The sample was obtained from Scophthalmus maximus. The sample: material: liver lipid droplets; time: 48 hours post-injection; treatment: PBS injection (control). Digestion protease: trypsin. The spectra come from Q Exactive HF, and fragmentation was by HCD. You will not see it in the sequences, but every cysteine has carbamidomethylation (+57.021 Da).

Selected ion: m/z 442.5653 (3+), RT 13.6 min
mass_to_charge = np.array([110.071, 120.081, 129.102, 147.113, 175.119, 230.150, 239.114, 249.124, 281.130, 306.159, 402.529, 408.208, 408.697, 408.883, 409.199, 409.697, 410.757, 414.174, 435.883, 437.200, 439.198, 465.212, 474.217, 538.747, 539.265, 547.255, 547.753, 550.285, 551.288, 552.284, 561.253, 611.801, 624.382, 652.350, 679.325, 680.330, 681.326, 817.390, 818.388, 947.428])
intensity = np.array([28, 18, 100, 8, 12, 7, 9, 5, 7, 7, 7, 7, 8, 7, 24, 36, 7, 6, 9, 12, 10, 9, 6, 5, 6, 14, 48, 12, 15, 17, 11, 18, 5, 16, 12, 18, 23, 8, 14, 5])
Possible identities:
#1 THGQHILMNFK: 99%
Modifications: none | Chemical formula: C59H92N18O15S | Error: +2.3 ppm | Matched intensity: 35% | Backbone bonds with an ion: 6 of 10
Peak identities: 129.10 y1-H2O, 110.07 imm. H, 120.08 imm. F, 652.35 y5, 561.25 b5, 239.11 b2, 147.11 y1, 281.13 b5^2, 408.88 y10^3, 539.27 y4